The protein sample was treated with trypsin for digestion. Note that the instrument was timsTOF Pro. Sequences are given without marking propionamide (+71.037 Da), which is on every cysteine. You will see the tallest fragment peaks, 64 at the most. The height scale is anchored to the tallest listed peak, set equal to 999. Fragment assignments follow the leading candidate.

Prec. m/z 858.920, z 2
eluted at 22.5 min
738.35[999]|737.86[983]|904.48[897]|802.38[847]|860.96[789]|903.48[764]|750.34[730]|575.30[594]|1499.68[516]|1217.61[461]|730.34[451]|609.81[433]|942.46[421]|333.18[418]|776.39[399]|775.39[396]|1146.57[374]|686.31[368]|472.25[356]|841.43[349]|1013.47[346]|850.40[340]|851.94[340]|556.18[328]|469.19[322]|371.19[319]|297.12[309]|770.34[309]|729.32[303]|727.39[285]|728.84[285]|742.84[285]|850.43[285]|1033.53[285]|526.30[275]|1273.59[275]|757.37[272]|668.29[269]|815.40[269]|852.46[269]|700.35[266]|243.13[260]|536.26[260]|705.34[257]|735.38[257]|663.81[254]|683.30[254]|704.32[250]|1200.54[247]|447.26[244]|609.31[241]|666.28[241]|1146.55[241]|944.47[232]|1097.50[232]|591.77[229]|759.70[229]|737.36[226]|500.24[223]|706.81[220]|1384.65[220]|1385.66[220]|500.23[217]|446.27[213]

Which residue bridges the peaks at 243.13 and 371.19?
The gap is 128.06, which matches glutamine (Q), residue mass 128.06.

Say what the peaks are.
333.18: y3 +DAK | 446.27: y4 +I | 575.30: y5 +E | 775.39: y7 +AE | 903.48: y8 +K | 1146.57: y10 +NE | 1217.61: y11 +A | 609.31: y11++ | 737.86: y13++ +QE | 802.38: y14++ +E | 243.13: b2 +IE | 371.19: b3 +Q | 500.24: b4 +E | 942.46: b8 | 1013.47: b9 +A | 1384.65: b12 +EEI | 1499.68: b13 +D | 750.34: b13++ | 757.37: y7-H2O | 728.84: y13-H2O++ | 668.29: b6-NH3 | 472.25: a4 | 850.40: parent-NH3++ | 738.35: y13++ isotope | 776.39: y7 isotope

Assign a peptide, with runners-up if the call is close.
IEQEANEKAEEIDAK - 99%

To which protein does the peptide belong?
V-type proton ATPase subunit E 1 (ATP6V1E1, P36543), residues 19 to 33; the same sequence is also encoded elsewhere (other genes: 1).